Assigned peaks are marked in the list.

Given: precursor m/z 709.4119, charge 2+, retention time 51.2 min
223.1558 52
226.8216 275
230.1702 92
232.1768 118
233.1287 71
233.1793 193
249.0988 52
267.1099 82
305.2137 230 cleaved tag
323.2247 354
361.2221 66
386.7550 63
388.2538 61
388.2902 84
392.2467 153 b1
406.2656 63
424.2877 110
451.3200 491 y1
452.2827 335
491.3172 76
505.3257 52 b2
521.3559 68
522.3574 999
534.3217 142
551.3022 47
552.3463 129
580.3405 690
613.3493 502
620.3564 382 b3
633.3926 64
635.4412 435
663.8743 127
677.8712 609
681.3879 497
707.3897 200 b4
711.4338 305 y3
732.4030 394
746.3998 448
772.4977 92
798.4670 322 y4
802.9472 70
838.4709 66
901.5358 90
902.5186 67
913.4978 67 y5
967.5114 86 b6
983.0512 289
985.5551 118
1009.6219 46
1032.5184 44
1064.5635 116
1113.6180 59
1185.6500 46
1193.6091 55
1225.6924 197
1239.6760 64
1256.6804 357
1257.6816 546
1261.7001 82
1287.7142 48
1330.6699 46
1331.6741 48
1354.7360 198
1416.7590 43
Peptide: [+304.2071]-SIDSPYK[+304.2071]
Est. probability: 98%
Also possible: nothing close
Modifications: a TMTpro tag on the N-terminus and a TMTpro tag on K7
Molecular formula: C52[13C]14H106N10[15N]4O19
Calculated monoisotopic mass: 1416.8110 Da
Matched intensity: 18%
Order not fixed by the main ion series: P5-Y6

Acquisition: The digest was prepared with trypsin. The peptides were measured on Orbitrap Fusion Lumos.